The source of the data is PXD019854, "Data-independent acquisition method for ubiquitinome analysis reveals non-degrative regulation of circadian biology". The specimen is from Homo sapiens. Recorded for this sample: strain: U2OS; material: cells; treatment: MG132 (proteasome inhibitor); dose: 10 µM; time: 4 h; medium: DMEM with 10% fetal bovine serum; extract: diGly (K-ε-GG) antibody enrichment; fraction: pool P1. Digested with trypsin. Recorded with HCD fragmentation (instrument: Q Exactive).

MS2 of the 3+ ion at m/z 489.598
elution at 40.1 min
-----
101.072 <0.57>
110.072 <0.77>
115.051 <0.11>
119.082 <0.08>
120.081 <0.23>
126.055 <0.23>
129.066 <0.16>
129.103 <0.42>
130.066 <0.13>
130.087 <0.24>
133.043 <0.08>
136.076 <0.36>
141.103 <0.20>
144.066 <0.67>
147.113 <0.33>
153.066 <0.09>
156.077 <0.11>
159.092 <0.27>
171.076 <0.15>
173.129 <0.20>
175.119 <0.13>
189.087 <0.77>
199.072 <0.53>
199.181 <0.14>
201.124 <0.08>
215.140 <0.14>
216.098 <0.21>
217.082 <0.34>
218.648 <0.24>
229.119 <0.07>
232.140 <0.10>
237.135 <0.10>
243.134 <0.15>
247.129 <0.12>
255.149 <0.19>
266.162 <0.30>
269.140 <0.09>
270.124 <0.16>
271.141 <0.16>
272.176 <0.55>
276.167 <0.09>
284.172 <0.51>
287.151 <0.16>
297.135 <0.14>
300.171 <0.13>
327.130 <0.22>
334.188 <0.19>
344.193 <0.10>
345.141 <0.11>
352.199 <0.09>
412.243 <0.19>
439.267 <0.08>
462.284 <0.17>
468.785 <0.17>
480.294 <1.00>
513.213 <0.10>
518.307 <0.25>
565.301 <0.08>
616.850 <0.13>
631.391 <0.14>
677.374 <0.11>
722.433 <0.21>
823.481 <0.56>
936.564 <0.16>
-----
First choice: DTQWITK(gg)PVHK
Confidence in the match: secure
PTMs: a diglycine remnant of ubiquitin on K7; Molecular formula: C66H103N19O19; Monoisotopic mass: 1465.7678 Da; Intensity explained: 63%; Organism: Homo sapiens; Cleavage: one end was not made by the enzyme; Residues whose order the peaks leave open: D1-T2, P8-V9
Interpreted peaks: {"y4": 480.294, "H immonium": 110.072, "a2": 189.087, "Q immonium": 101.072, "y6": 823.481, "internal-WI-CO": 272.176, "b2-H2O": 199.072, "y2": 284.172, "y1-H2O": 129.103, "b2": 217.082, "y1": 147.113, "y2-H2O": 266.162, "W immonium": 159.092, "y1-NH3": 130.087, "b3-H2O": 327.130, "y5": 722.433, "internal-PVH": 334.188, "y6²⁺": 412.243, "y4-H2O": 462.284, "y7²⁺": 468.785, "y7": 936.564, "internal-IT": 215.140, "y9-H2O²⁺": 616.850, "internal-WI": 300.171, "b3": 345.141, "y4-NH3²⁺": 232.140, "internal-TK(gg)": 344.193, "internal-VH": 237.135, "b4-H2O": 513.213, "internal-K(gg)PV": 439.267}